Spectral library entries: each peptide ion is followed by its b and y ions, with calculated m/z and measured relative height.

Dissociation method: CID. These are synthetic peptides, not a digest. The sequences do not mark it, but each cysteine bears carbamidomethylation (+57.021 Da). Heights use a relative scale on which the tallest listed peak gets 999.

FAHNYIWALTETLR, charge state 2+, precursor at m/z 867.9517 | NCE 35
<pre>
1379.732  230 y11
1346.653  20 b11
1265.689  240 y10
1217.610  30 b10
1116.562  100 b9
1102.625  380 y9
1003.478  100 b8
989.541  669 y8
932.441  120 b7
803.462  270 y7
794.418  20 y13++
758.899  999 y12++
746.362  280 b6
732.425  150 y6
633.278  180 b5
619.341  170 y5
518.293  50 y4
470.215  50 b4
389.251  40 y3
356.172  60 b3
</pre>

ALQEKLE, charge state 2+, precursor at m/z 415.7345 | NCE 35
<pre>
683.409  150 b6
646.341  999 y5
570.325  30 b5
518.282  450 y4
442.230  40 b4
389.239  60 y3
380.216  120 y6++
342.208  20 b6++
323.674  849 y5++
313.187  160 b3
261.145  40 y2
185.128  400 b2
148.060  80 y1
</pre>

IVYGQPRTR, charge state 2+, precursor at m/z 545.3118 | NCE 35
<pre>
976.532  70 y8
915.505  210 b8
877.464  320 y7
814.457  70 b7
714.401  190 y6
658.356  40 b6
657.379  50 y5
561.303  40 b5
529.320  729 y4
488.770  360 y8++
458.256  90 b8++
439.236  999 y7++
433.245  80 b4
432.268  140 y3
376.223  40 b3
357.704  120 y6++
329.193  50 y5++
276.167  100 y2
265.164  80 y4++
213.160  130 b2
175.119  270 y1
</pre>